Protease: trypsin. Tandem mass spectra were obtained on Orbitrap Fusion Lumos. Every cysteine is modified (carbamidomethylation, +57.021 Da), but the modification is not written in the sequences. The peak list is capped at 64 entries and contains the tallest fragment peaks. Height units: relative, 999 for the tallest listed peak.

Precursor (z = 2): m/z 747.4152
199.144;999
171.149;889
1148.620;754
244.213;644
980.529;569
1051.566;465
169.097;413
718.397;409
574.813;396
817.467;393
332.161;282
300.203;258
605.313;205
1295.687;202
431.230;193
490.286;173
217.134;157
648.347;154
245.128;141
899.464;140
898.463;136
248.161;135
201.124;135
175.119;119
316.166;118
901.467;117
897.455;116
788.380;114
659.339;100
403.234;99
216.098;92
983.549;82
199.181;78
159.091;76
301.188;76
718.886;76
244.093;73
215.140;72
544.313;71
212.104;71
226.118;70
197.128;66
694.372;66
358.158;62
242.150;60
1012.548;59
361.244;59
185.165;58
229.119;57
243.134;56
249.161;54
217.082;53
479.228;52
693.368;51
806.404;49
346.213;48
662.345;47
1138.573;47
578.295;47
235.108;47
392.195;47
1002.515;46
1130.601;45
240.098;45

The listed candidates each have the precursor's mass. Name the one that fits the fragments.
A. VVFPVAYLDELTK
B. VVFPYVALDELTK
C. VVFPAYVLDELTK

Best fit: C
Matched b and y ions per candidate: 12 for A, 12 for B and 14 for C.

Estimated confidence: secure
Peak identities:
  169.097 internal-PA
  171.149 a2
  197.128 internal-LT-H2O
  199.144 b2
  201.124 internal-LD-CO
  215.140 internal-LT
  217.134 internal-FP-CO
  229.119 internal-LD
  235.108 internal-AY
  243.134 internal-EL
  245.128 internal-FP
  248.161 y2
  316.166 internal-FPA
  332.161 internal-PAY
  346.213 b3
  358.158 internal-LDE
  361.244 y3
  431.230 internal-PAYV
  479.228 internal-FPAY
  490.286 y4
  544.313 internal-PAYVL
  574.813 y10++
  605.313 y5
  648.347 y11++
  659.339 internal-PAYVLD
  718.397 y6
  817.467 y7
  980.529 y8
  1051.566 y9
  1130.601 y10-H2O
  1148.620 y10
  1295.687 y11